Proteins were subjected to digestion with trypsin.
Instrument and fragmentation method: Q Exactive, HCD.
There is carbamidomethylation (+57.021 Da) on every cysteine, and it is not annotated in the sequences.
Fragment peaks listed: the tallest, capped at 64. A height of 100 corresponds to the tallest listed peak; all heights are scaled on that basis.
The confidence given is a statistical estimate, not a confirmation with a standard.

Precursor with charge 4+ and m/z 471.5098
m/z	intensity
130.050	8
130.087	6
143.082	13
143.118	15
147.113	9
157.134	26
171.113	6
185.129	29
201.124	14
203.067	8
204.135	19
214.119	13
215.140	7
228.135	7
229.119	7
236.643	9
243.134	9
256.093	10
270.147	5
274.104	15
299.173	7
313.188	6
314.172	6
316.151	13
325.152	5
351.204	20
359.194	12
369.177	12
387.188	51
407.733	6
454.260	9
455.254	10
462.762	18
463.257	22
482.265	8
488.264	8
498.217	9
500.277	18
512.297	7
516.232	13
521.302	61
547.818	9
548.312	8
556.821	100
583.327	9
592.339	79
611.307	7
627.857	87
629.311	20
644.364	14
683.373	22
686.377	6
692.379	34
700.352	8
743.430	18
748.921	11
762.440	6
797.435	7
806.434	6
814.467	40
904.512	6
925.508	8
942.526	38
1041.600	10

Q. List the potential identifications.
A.
#1 LASDIEAAAVQAVRHFGK	99%

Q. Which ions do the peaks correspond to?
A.
130.087  y1-NH3
143.082  internal-AA
143.118  internal-AV-CO
147.113  y1
157.134  a2
171.113  internal-AV
185.129  b2
201.124  internal-DI-CO
203.067  internal-SD
204.135  y2
214.119  internal-AAA
215.140  internal-IE-CO
228.135  internal-VQ
229.119  internal-DI
243.134  internal-IE
256.093  internal-ASD-H2O
274.104  internal-ASD
299.173  internal-AVQ
313.188  internal-AAAV
314.172  y5-NH3++
316.151  internal-SDI
351.204  y3
359.194  a4
369.177  b4-H2O
387.188  b4
463.257  y8-NH3++
482.265  b5-H2O
488.264  y4
500.277  b5
521.302  y9++
548.312  y10-NH3++
556.821  y10++
592.339  y11++
611.307  b6-H2O
627.857  y12++
629.311  b6
644.364  y5
683.373  y13-H2O++
692.379  y13++
700.352  b7
743.430  y6
748.921  y14++
797.435  y7-NH3
806.434  y15++
814.467  y7
925.508  y8-NH3
942.526  y8
1041.600  y9

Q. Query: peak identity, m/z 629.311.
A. Ion: b6. m/z: 629.311. Corresponds to the first 6 residues (LASDIE), charge 1+.

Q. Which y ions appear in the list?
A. y1, y2, y3, y4, y5, y6, y7, y8, y9, y10, y11, y12, y13, y14 and y15.

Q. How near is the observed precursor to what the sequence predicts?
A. By calculation the m/z is 471.5088, which means an error of +2.1 ppm.

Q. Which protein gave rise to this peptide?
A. GDH/6PGL endoplasmic bifunctional protein (H6pd, Q8CFX1), residues 565 to 582.